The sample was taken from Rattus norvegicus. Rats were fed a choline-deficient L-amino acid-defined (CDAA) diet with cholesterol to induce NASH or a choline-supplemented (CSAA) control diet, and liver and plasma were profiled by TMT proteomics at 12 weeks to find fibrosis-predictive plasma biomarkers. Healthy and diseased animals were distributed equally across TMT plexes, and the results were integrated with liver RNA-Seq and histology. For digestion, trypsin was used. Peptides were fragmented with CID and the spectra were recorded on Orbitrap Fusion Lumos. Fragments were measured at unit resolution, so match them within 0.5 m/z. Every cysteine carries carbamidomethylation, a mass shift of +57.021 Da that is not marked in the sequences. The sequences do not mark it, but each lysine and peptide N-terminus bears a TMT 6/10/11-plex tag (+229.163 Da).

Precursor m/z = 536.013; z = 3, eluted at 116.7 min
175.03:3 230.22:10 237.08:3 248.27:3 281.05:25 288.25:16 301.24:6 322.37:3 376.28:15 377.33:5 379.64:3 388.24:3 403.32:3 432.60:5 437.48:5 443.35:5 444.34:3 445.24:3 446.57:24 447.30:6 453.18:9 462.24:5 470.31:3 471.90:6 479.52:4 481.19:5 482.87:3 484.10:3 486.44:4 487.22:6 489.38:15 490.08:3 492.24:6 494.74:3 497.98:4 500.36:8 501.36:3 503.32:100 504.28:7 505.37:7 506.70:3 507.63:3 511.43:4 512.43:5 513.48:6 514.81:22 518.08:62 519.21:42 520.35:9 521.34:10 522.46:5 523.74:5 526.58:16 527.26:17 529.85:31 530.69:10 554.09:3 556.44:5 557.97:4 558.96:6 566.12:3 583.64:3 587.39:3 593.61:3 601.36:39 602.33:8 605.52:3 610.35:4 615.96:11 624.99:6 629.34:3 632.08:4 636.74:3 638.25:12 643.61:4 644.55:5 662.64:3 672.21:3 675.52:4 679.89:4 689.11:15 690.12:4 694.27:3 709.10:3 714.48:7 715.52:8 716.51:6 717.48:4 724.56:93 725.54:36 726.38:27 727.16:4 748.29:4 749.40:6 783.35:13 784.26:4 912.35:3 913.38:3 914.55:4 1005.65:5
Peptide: TGFKIPQK, confident, 99%
Modified residues: only the fixed ones | Theoretical neutral mass: 1605.0222 Da | Matched intensity: 23% | Bond coverage: 5 of 7 | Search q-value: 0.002 | From protein: Carbamoyl-phosphate synthase [ammonia], mitochondrial (Cps1, P07756) | Taxon: Rattus norvegicus | Termini: one end was not made by the enzyme | Residues the ladder does not order: F3-K4, P6-Q7
What each peak is:
ion	m/z
y1	376.28
y3	601.36
y4	714.48
y7++	638.25
b2	388.24
b4++	446.57
b5	1005.65
b5++	503.32
b7++	615.96
y1 isotope	377.33
y3 isotope	602.33